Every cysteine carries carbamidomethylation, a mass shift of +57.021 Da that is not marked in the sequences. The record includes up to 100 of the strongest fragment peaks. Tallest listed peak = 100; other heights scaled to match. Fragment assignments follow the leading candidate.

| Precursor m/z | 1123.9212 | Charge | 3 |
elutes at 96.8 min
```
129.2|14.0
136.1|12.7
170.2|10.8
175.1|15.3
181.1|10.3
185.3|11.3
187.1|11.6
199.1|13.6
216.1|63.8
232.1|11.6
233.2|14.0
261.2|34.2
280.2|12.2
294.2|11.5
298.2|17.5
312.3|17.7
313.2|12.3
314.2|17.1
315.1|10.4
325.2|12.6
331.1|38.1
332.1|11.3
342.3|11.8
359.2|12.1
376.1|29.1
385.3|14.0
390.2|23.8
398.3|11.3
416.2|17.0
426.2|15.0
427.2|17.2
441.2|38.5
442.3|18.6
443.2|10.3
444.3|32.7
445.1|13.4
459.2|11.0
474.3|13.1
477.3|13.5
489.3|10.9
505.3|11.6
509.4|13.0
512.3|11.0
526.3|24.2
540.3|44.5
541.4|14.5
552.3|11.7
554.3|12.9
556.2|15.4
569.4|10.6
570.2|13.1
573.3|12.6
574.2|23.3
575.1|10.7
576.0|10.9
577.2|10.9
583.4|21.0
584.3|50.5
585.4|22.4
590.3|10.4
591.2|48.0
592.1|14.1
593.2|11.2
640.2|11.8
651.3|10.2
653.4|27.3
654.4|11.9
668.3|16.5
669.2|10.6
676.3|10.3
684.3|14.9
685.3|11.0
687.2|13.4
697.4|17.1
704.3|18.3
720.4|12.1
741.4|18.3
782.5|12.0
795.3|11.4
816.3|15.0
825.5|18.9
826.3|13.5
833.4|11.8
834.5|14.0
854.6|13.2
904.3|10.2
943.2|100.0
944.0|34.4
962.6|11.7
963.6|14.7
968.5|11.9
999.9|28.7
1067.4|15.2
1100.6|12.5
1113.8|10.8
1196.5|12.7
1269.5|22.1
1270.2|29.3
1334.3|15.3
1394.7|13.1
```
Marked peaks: 175.1 [y1] | 232.1 [y2] | 416.2 [y4] | 584.3 [y6] | 697.4 [y7] | 825.5 [y8] | 962.6 [y9] | 943.2 [y18²⁺] | 1113.8 [y21²⁺] | 216.1 [b2] | 331.1 [b3] | 444.3 [b4] | 591.2 [b5] | 704.3 [b6] | 833.4 [b7] | 426.2 [b4-H2O] | 427.2 [b4-NH3] | 574.2 [b5-NH3] | 676.3 [a6] | 445.1 [b4 13C] | 575.1 [b5-NH3 13C] | 585.4 [y6 13C] | 592.1 [b5 13C]
First choice: NTDIM[+15.9949]IEPTLEVIPNSVSSITHHQLPAALGR
ID confidence: confident
Next best: none close
Modified residues: oxidation on M5
Theoretical neutral mass: 3368.7398 Da
Precursor mass error: +0.6 ppm
Intensity explained: 33%
Neutral mass: 3368.742 Da

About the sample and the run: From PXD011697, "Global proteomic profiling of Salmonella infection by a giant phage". Sample organism: Salmonella phage SPN3US. Sample conditions: material: cells; medium: M9CA medium with glucose. Protein cleavage by trypsin. Instrument | Orbitrap Fusion Lumos. Fragment masses are of low resolution, good to about 0.5 m/z.